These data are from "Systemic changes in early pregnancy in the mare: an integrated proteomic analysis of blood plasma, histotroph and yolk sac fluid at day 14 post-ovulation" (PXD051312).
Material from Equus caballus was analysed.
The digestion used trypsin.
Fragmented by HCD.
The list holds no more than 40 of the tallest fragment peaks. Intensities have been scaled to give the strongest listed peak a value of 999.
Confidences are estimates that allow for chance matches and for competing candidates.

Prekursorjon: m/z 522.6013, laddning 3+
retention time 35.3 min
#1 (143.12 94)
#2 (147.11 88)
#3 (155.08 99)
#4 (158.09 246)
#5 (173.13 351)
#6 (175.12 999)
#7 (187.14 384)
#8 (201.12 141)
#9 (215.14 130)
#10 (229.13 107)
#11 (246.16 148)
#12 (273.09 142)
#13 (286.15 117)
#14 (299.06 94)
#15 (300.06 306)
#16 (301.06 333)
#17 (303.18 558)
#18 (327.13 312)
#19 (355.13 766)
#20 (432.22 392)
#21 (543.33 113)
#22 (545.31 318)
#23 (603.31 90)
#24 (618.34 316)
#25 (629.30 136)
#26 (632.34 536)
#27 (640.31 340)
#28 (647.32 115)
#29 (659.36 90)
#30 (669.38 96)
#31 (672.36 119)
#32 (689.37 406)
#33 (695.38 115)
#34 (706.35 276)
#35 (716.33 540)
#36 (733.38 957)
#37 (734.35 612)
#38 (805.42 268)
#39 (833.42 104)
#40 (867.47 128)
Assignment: SRTASGSSVTSLEGAR
Assignment confidence: very strong
PTMs: none | Elemental formula: C61H108N22O26 | Calculated monoisotopic mass: 1564.7805 Da | Cleavages seen: 8 of 15 | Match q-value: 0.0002 | Source protein: N-myc downstream regulated 1 (NDRG1, A0A9L0S6M1) | Protein positions: 358-373 | Protein's organism: Equus caballus | Observed mass: 1564.782 Da | Order not shown by the fragments: S1-S8
Peaks accounted for:
* 158.09 = y(1)-NH3
* 173.13 = internal-VT-CO
* 175.12 = y(1)
* 201.12 = internal-VT
* 229.13 = y(2)-NH3
* 246.16 = y(2)
* 286.15 = y(3)-NH3
* 303.18 = y(3)
* 432.22 = y(4)
* 545.31 = y(5)
* 629.30 = b(7)-H2O
* 632.34 = y(6)
* 706.35 = a(8)
* 716.33 = b(8)-H2O
* 733.38 = y(7)
* 734.35 = b(8)